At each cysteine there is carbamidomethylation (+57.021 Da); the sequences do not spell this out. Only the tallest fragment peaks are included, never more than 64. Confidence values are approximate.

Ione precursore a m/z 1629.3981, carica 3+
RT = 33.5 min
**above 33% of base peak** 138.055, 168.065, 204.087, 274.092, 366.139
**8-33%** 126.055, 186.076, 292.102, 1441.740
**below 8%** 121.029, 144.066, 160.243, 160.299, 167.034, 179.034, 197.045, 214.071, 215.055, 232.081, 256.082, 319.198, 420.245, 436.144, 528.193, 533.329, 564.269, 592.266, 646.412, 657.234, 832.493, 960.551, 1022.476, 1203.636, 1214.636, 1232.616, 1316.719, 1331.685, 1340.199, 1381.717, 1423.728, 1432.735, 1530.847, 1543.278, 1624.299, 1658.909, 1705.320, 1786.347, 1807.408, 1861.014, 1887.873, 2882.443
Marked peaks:
  319.198 y3 +TAK
  420.245 y4 +T
  533.329 y5 +L
  646.412 y6 +L
  832.493 y7 +W
  960.551 y8 +Q
  1203.636 y10 +NE
  1316.719 y11 +I
  1530.847 y13 +TL
  1658.909 y15 +GA
  1861.014 y17 +TT
  592.266 b5
  564.269 a5
  138.055 HexNAc fragment
  144.066 HexNAc fragment
  168.065 HexNAc-2H2O
  186.076 HexNAc-H2O
  204.087 HexNAc
  274.092 NeuAc-H2O
  292.102 NeuAc
  366.139 HexHexNAc
  528.193 Hex2HexNAc
  657.234 HexHexNAcNeuAc
  1340.199 Y0 2+
  1441.740 Y1 2+
  1543.278 Y2 2+
  1624.299 Y3 2+
  1705.320 Y4 2+
  1786.347 Y5 2+
ID: MVSHHN[Glycan:HexNAc4Hex5NeuAc2]LTTGATLINEQWLLTTAK isolated at M+2 (confidence 90%)
Modifications: an N-glycan of composition HexNAc4Hex5NeuAc2 on N6 | Chemical formula: C202H327N39O97S | Calculated mass: 4883.1575 Da | Share of listed intensity explained: 90% | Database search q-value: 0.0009

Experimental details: The sample under study is from Homo sapiens. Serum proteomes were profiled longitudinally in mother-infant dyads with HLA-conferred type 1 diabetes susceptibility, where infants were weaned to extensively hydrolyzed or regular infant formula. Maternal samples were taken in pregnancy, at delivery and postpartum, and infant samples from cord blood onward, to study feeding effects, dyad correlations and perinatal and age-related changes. Conditions of this sample: material: serum; clinical group: HLA-conferred type 1 diabetes risk; time: time of delivery. For digestion, trypsin was used. The instrument in this experiment was Q Exactive HF; ions were fragmented by HCD.